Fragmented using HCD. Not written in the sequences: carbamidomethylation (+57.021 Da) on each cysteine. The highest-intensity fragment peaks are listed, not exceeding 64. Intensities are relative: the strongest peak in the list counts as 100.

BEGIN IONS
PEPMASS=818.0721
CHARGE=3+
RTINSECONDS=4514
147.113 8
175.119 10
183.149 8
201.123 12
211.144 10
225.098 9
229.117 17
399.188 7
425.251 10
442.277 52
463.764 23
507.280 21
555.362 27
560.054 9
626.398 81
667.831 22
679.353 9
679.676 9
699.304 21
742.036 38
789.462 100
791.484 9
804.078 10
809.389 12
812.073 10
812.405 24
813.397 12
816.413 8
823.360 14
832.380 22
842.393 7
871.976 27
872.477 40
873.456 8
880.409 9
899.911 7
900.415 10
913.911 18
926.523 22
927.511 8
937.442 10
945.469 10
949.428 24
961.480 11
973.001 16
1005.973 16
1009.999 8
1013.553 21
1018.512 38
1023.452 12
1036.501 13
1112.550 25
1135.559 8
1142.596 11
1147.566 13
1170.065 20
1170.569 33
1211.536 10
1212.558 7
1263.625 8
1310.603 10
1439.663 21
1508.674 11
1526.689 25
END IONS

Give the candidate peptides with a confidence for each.
IDSTPYRQWYESHYALPLGR 99%

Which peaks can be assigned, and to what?
y1 = 175.119; int LP-CO = 183.149; a2 = 201.123; int LP = 211.144; int SH = 225.098; b2 = 229.117; b4-H2O = 399.188; y4-NH3 = 425.251; y4 = 442.277; y8++ = 463.764; y9++ = 507.280; y5 = 555.362; y6 = 626.398; y18+++ = 742.036; y7 = 789.462; prec-H2O+++ = 812.073; prec-NH3+++ = 812.405; b13++ = 832.380; b14++ = 913.911; y8 = 926.523; b15++ = 949.428; b8 = 961.480; b16++ = 1005.973; y16-NH3++ = 1009.999; y9 = 1013.553; y16++ = 1018.512; y18++ = 1112.550; y10 = 1142.596; y19++ = 1170.065; y19++ isotope = 1170.569; b11 = 1439.663; b12-H2O = 1508.674; b12 = 1526.689